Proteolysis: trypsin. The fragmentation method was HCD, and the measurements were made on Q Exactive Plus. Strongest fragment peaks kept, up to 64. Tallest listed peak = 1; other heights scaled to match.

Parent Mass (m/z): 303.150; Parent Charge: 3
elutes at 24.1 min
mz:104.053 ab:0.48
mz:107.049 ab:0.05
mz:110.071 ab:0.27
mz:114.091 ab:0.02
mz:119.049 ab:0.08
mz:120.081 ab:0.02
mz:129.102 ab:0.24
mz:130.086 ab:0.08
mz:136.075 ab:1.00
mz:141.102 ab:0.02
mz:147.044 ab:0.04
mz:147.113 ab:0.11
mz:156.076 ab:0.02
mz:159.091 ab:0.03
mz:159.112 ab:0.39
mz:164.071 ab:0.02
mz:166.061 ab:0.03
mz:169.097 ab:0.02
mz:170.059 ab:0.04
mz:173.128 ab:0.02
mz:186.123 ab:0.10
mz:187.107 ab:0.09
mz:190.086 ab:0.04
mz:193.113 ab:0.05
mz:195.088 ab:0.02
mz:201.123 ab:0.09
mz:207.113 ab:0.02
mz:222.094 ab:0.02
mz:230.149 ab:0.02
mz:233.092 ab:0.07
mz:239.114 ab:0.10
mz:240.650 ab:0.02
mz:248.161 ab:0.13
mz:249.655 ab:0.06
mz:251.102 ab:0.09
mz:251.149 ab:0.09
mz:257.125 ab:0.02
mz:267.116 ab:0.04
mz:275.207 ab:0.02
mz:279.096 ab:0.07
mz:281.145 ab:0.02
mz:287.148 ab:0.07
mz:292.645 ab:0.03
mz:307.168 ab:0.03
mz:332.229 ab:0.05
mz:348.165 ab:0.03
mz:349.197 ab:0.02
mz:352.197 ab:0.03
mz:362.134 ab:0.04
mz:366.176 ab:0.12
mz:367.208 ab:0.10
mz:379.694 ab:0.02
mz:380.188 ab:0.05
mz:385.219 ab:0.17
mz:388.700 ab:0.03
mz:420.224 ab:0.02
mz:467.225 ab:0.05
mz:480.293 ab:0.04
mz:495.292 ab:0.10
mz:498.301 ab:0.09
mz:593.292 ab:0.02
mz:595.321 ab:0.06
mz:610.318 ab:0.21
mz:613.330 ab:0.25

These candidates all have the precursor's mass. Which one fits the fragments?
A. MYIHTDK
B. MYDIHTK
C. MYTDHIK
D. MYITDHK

Answer: B (MYDIHTK).

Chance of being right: 99%
Ion assignments: imm(Y) (136.075), imm(M) (104.053), imm(H) (110.071), y5 (613.330), y1-18 (129.102), y3 (385.219), y2 (248.161), int DIH (366.176), y1 (147.113), int HT (239.114), y3-18 (367.208), y4 (498.301), int YD-28 (251.102), int IH (251.149), y1-17 (130.086), int YD (279.096), y4^2+ (249.655), y5-18 (595.321), y3^2+ (193.113), int DIHT (467.225), y6-17^2+ (380.188), a2 (267.116), y4-18 (480.293), y5^2+ (307.168), y6^2+ (388.700), int IHT (352.197), y6-18^2+ (379.694), y2-18 (230.149), y4-18^2+ (240.650)